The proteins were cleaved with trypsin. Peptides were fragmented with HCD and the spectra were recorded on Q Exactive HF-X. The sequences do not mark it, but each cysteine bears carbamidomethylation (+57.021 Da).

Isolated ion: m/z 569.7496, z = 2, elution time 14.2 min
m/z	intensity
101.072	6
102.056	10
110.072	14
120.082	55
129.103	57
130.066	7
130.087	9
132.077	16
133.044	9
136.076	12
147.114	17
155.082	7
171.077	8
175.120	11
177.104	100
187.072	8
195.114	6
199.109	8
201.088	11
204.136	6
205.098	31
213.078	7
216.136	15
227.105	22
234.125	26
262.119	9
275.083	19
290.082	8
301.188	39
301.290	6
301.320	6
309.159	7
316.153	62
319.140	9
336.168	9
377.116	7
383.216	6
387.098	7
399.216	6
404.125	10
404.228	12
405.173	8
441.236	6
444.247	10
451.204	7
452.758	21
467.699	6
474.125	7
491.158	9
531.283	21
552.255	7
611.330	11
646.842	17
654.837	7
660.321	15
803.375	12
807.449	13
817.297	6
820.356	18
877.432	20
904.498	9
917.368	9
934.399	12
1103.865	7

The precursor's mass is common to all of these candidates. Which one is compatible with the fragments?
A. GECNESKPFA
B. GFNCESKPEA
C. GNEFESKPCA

B = GFNCESKPEA. Count the b and y ions that match: 1 for A, 9 for B and 0 for C.

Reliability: secure, 99%
Peaks accounted for: 102.056 -> Imm-E, 120.082 -> Imm-F, 133.044 -> Imm-C(cam), 177.104 -> a2, 201.088 -> y2-18, 205.098 -> b2, 316.153 -> y3, 319.140 -> b3, 377.116 -> internal CES, 404.125 -> internal NCE, 444.247 -> y4, 467.699 -> y8^2, 491.158 -> internal NCES, 531.283 -> y5, 660.321 -> y6, 820.356 -> y7, 917.368 -> y8-17, 934.399 -> y8